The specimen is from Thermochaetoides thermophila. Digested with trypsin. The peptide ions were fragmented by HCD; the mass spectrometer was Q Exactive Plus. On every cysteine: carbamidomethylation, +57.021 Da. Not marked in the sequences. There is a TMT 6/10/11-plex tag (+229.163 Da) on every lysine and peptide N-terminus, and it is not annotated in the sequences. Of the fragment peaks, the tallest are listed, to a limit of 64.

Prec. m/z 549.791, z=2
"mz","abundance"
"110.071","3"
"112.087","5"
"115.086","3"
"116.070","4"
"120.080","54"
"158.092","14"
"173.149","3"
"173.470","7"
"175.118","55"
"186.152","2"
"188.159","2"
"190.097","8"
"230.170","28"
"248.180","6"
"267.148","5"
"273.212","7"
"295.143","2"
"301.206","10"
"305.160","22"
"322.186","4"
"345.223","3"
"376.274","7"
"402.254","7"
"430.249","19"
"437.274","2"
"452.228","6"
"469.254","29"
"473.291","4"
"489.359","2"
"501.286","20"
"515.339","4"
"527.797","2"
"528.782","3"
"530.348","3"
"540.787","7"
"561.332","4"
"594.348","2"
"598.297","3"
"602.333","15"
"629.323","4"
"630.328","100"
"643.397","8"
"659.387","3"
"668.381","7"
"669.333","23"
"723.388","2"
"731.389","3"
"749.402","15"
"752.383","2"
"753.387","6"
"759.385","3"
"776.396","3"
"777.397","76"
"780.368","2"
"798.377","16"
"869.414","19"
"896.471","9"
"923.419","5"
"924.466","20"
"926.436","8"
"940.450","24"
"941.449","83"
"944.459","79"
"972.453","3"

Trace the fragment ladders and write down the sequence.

For precursor m/z 549.791 and charge 2+: neutral mass 1097.567 Da.

y ladder from the C-terminus, baseline water + proton = 19.018:
y1 175.118: +156.100 = R
y2 322.186: +147.068 = F
y3 469.254: +147.068 = F
y4 598.297: +129.043 = E
y5 669.333: +71.036 = A
y6 798.377: +129.044 = E
Spacing between the final y ion and MH+: 300.20 = A with the terminal +229.16

From a start of one proton (1.007), the b ions read from the N-terminal end:
b1 301.206: +300.199 = A with the terminal +229.16
b2 430.249: +129.043 = E
b3 501.286: +71.037 = A
b4 630.328: +129.042 = E
b5 777.397: +147.069 = F
b6 924.466: +147.069 = F
Gap from the last b ion to MH+ - H2O: 156.10 = R

Peptide match AEAEFFR; calc. mass 1097.571 Da.

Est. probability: 0.99
Ion assignments: 175.12: y1 | 322.19: y2 | 469.25: y3 | 598.30: y4 | 669.33: y5 | 798.38: y6 | 301.21: b1 | 430.25: b2 | 501.29: b3 | 630.33: b4 | 777.40: b5 | 924.47: b6 | 158.09: y1-NH3 | 305.16: y2-NH3 | 452.23: y3-NH3 | 780.37: y6-H2O | 759.39: b5-H2O | 273.21: a1 | 402.25: a2 | 473.29: a3 | 602.33: a4 | 749.40: a5 | 896.47: a6 | 540.79: prec-H2O²⁺ | 267.15: int. FF-CO | 295.14: int. FF | 112.09: imm R-NH3 | 120.08: imm F | 230.17: tag ion